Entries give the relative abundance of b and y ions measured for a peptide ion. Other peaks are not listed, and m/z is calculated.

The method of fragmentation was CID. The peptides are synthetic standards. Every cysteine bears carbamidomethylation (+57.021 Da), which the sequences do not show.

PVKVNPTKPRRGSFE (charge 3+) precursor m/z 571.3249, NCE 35
ion 197.13: 300 [b2]
ion 325.22: 200 [b3]
ion 424.29: 400 [b4]
ion 488.77: 100 [y8^2]
ion 538.33: 200 [b5]
ion 539.29: 1400 [y9^2]
ion 559.35: 600 [b10^2]
ion 587.82: 700 [y10^2]
ion 644.84: 1300 [y11^2]
ion 694.38: 6098 [y12^2]
ion 736.44: 300 [b7]
ion 758.42: 9999 [y13^2]
ion 782.96: 700 [b14^2]
ion 807.96: 1899 [y14^2]

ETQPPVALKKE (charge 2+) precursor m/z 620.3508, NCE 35
ion 276.16: 1111 [y2]
ion 359.16: 444 [b3]
ion 404.25: 444 [y3]
ion 441.28: 3332 [y8^2]
ion 505.31: 444 [y9^2]
ion 517.33: 444 [y4]
ion 546.82: 889 [b10^2]
ion 555.83: 1777 [y10^2]
ion 588.37: 2888 [y5]
ion 723.37: 222 [b7]
ion 784.49: 9999 [y7]
ion 836.45: 666 [b8]
ion 881.55: 7553 [y8]
ion 964.55: 444 [b9]

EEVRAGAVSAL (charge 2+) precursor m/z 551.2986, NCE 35
ion 203.14: 2391 [y2]
ion 259.09: 217 [b2]
ion 290.17: 8476 [y3]
ion 357.18: 326 [b7^2]
ion 358.16: 326 [b3]
ion 389.24: 2282 [y4]
ion 406.72: 652 [b8^2]
ion 422.26: 217 [y9^2]
ion 450.23: 2065 [b9^2]
ion 460.28: 761 [y5]
ion 485.75: 9999 [b10^2]
ion 486.78: 2717 [y10^2]
ion 514.26: 1413 [b4]
ion 517.30: 870 [y6]
ion 585.30: 326 [b5]
ion 588.34: 761 [y7]
ion 642.32: 543 [b6]
ion 713.36: 1739 [b7]
ion 744.44: 1305 [y8]
ion 812.43: 8368 [b8]
ion 843.50: 1087 [y9]
ion 899.46: 2610 [b9]
ion 970.50: 1196 [b10]

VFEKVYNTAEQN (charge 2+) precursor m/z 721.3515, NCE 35
ion 247.14: 500 [b2]
ion 261.12: 1500 [y2]
ion 376.19: 600 [b3]
ion 390.16: 1200 [y3]
ion 440.73: 700 [b7^2]
ion 461.20: 1500 [y4]
ion 491.26: 200 [b8^2]
ion 504.28: 1500 [b4]
ion 526.77: 600 [b9^2]
ion 533.76: 400 [y9^2]
ion 562.25: 3798 [y5]
ion 591.30: 2300 [b10^2]
ion 598.28: 700 [y10^2]
ion 603.35: 3300 [b5]
ion 655.32: 6498 [b11^2]
ion 671.82: 600 [y11^2]
ion 676.29: 9999 [y6]
ion 766.41: 7997 [b6]
ion 839.35: 3200 [y7]
ion 880.46: 5097 [b7]
ion 938.42: 1200 [y8]
ion 981.50: 2900 [b8]
ion 1052.54: 4399 [b9]
ion 1066.52: 1000 [y9]
ion 1181.58: 3701 [b10]
ion 1195.56: 900 [y10]
ion 1309.64: 700 [b11]

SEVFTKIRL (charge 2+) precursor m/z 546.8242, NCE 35
ion 217.08: 3100 [b2]
ion 288.20: 1400 [y2]
ion 316.15: 2099 [b3]
ion 389.25: 2600 [y6^2]
ion 401.29: 2199 [y3]
ion 438.79: 9999 [y7^2]
ion 463.22: 1000 [b4]
ion 481.28: 4399 [b8^2]
ion 503.31: 800 [y8^2]
ion 529.38: 3300 [y4]
ion 564.27: 400 [b5]
ion 630.43: 4099 [y5]
ion 692.36: 200 [b6]
ion 777.50: 5297 [y6]
ion 805.45: 500 [b7]
ion 876.57: 1500 [y7]
ion 961.55: 200 [b8]

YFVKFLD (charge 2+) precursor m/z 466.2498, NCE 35
ion 134.04: 100 [y1]
ion 247.13: 100 [y2]
ion 311.14: 4099 [b2]
ion 384.72: 200 [y6^2]
ion 394.20: 300 [y3]
ion 399.73: 500 [b6^2]
ion 410.21: 700 [b3]
ion 522.29: 1400 [y4]
ion 621.36: 9999 [y5]
ion 685.37: 200 [b5]
ion 768.43: 800 [y6]
ion 798.45: 1500 [b6]

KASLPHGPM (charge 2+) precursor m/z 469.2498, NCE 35
ion 150.06: 1250 [y1]
ion 200.14: 1250 [b2]
ion 247.11: 4687 [y2]
ion 249.16: 625 [b5^2]
ion 287.17: 312 [b3]
ion 304.13: 8124 [y3]
ion 317.69: 312 [b6^2]
ion 346.20: 1250 [b7^2]
ion 369.68: 312 [y7^2]
ion 394.72: 4375 [b8^2]
ion 400.26: 4375 [b4]
ion 405.20: 2500 [y8^2]
ion 441.19: 2187 [y4]
ion 497.31: 312 [b5]
ion 538.24: 8749 [y5]
ion 634.37: 9999 [b6]
ion 651.33: 937 [y6]
ion 691.39: 4375 [b7]
ion 738.36: 5312 [y7]
ion 788.44: 1562 [b8]
ion 809.40: 8437 [y8]

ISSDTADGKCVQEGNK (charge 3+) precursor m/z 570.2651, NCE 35
ion 201.12: 600 [b2]
ion 403.18: 100 [b4]
ion 447.22: 100 [y4]
ion 504.23: 100 [b5]
ion 510.25: 1000 [y9^2]
ion 603.28: 500 [y11^2]
ion 653.81: 800 [y12^2]
ion 690.29: 200 [b7]
ion 711.32: 700 [y13^2]
ion 747.32: 400 [b8]
ion 754.84: 9999 [y14^2]
ion 781.84: 100 [b15^2]
ion 798.35: 6000 [y15^2]
ion 834.38: 100 [y7]

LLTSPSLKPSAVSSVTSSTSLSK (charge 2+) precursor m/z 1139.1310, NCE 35
ion 434.26: 200 [y4]
ion 535.31: 200 [y5]
ion 599.34: 200 [b6]
ion 622.34: 300 [y6]
ion 641.37: 400 [b13^2]
ion 709.37: 500 [y7]
ion 712.42: 500 [b7]
ion 783.42: 200 [y16^2]
ion 810.42: 1000 [y8]
ion 840.52: 900 [b8]
ion 909.49: 300 [y9]
ion 932.01: 2500 [y19^2]
ion 937.57: 200 [b9]
ion 975.52: 1200 [y20^2]
ion 996.52: 500 [y10]
ion 1024.60: 200 [b10]
ion 1026.05: 1899 [y21^2]
ion 1066.08: 200 [b22^2]
ion 1082.59: 300 [y22^2]
ion 1083.55: 1200 [y11]
ion 1095.64: 600 [b11]
ion 1182.62: 600 [y12]
ion 1194.71: 600 [b12]
ion 1253.66: 300 [y13]
ion 1281.74: 300 [b13]
ion 1340.69: 300 [y14]
ion 1368.77: 200 [b14]
ion 1437.74: 9999 [y15]
ion 1467.84: 700 [b15]
ion 1565.84: 1500 [y16]
ion 1568.89: 400 [b16]
ion 1655.92: 200 [b17]
ion 1678.92: 300 [y17]
ion 1742.95: 100 [b18]
ion 1765.95: 100 [y18]
ion 1844.00: 100 [b19]
ion 1863.01: 500 [y19]

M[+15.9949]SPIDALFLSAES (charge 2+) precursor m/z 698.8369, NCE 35
ion 235.09: 625 [y2]
ion 393.16: 1563 [y4]
ion 506.25: 3126 [y5]
ion 560.24: 625 [b5]
ion 631.28: 4375 [b6]
ion 653.31: 9999 [y6]
ion 744.36: 8438 [b7]
ion 766.40: 1875 [y7]
ion 837.44: 312 [y8]
ion 891.43: 4375 [b8]
ion 1004.51: 4375 [b9]
ion 1065.55: 312 [y10]
ion 1091.54: 938 [b10]
ion 1162.60: 1563 [y11]

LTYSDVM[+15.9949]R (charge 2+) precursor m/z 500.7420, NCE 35
ion 175.12: 500 [y1]
ion 215.14: 2300 [b2]
ion 312.14: 200 [y5^2]
ion 322.15: 400 [y2]
ion 378.20: 300 [b3]
ion 393.68: 4199 [y6^2]
ion 421.22: 900 [y3]
ion 444.20: 1000 [y7^2]
ion 465.23: 700 [b4]
ion 536.25: 1400 [y4]
ion 580.26: 900 [b5]
ion 623.28: 3798 [y5]
ion 679.33: 200 [b6]
ion 786.35: 9999 [y6]
ion 826.37: 300 [b7]
ion 887.39: 800 [y7]

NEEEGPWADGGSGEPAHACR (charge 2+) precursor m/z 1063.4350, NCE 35
ion 335.15: 357 [y2]
ion 373.14: 179 [b3]
ion 406.19: 893 [y3]
ion 543.25: 1250 [y4]
ion 656.25: 357 [b6]
ion 711.34: 8212 [y6]
ion 784.34: 893 [y15^2]
ion 812.85: 2142 [y16^2]
ion 840.38: 536 [y7]
ion 842.33: 2856 [b7]
ion 877.37: 1608 [y17^2]
ion 896.36: 893 [b18^2]
ion 897.40: 1786 [y8]
ion 913.37: 714 [b8]
ion 941.89: 1964 [y18^2]
ion 984.43: 893 [y9]
ion 1006.41: 536 [y19^2]
ion 1028.40: 3034 [b9]
ion 1041.45: 893 [y10]
ion 1098.47: 9999 [y11]
ion 1213.50: 3393 [y12]
ion 1229.47: 357 [b12]
ion 1284.54: 2142 [y13]
ion 1286.49: 357 [b13]
ion 1415.53: 1428 [b14]
ion 1567.67: 714 [y15]
ion 1583.62: 179 [b16]
ion 1624.69: 893 [y16]
ion 1720.68: 714 [b17]
ion 1791.72: 357 [b18]
ion 1951.75: 179 [b19]

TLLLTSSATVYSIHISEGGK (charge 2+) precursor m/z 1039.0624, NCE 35
ion 328.22: 400 [b3]
ion 390.20: 200 [y4]
ion 441.31: 200 [b4]
ion 477.23: 2099 [y5]
ion 542.35: 300 [b5]
ion 590.31: 1100 [y6]
ion 629.39: 200 [b6]
ion 681.36: 200 [y13^2]
ion 716.42: 200 [b7]
ion 724.87: 400 [y14^2]
ion 727.37: 3999 [y7]
ion 768.39: 100 [y15^2]
ion 787.46: 400 [b8]
ion 818.91: 1000 [y16^2]
ion 840.46: 1400 [y8]
ion 875.45: 1899 [y17^2]
ion 888.50: 400 [b9]
ion 927.49: 4299 [y9]
ion 932.00: 1700 [y18^2]
ion 987.57: 400 [b10]
ion 988.54: 200 [y19^2]
ion 1090.55: 9999 [y10]
ion 1150.64: 300 [b11]
ion 1189.62: 3200 [y11]
ion 1237.67: 100 [b12]
ion 1290.67: 5497 [y12]
ion 1361.71: 2700 [y13]
ion 1448.74: 2400 [y14]
ion 1487.81: 1000 [b14]
ion 1535.77: 2800 [y15]
ion 1600.89: 2099 [b15]
ion 1636.82: 2300 [y16]
ion 1687.93: 300 [b16]
ion 1749.90: 400 [y17]
ion 1816.97: 600 [b17]

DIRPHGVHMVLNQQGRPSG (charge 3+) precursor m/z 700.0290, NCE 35
ion 260.12: 600 [y3]
ion 301.16: 200 [y6^2]
ion 310.17: 100 [b5^2]
ion 338.68: 400 [b6^2]
ion 365.19: 300 [y7^2]
ion 385.22: 600 [b3]
ion 388.21: 400 [b7^2]
ion 416.23: 200 [y4]
ion 422.21: 300 [y8^2]
ion 456.74: 3000 [b8^2]
ion 473.25: 1200 [y5]
ion 478.75: 300 [y9^2]
ion 482.27: 600 [b4]
ion 522.26: 3000 [b9^2]
ion 528.28: 3300 [y10^2]
ion 571.80: 3701 [b10^2]
ion 593.80: 200 [y11^2]
ion 601.31: 1500 [y6]
ion 619.33: 1000 [b5]
ion 628.34: 2099 [b11^2]
ion 662.33: 9999 [y12^2]
ion 676.35: 600 [b6]
ion 685.36: 6000 [b12^2]
ion 729.36: 800 [y7]
ion 740.38: 600 [y14^2]
ion 749.39: 1100 [b13^2]
ion 775.42: 1899 [b7]
ion 808.91: 600 [y15^2]
ion 813.42: 1600 [b14^2]
ion 841.93: 900 [b15^2]
ion 843.41: 2600 [y8]
ion 857.43: 700 [y16^2]
ion 912.48: 700 [b8]
ion 919.98: 3300 [b16^2]
ion 935.48: 200 [y17^2]
ion 956.49: 2800 [y9]
ion 968.51: 300 [b17^2]
ion 1012.02: 600 [b18^2]
ion 1043.52: 200 [b9]
ion 1055.56: 1600 [y10]
ion 1142.59: 200 [b10]
ion 1186.60: 600 [y11]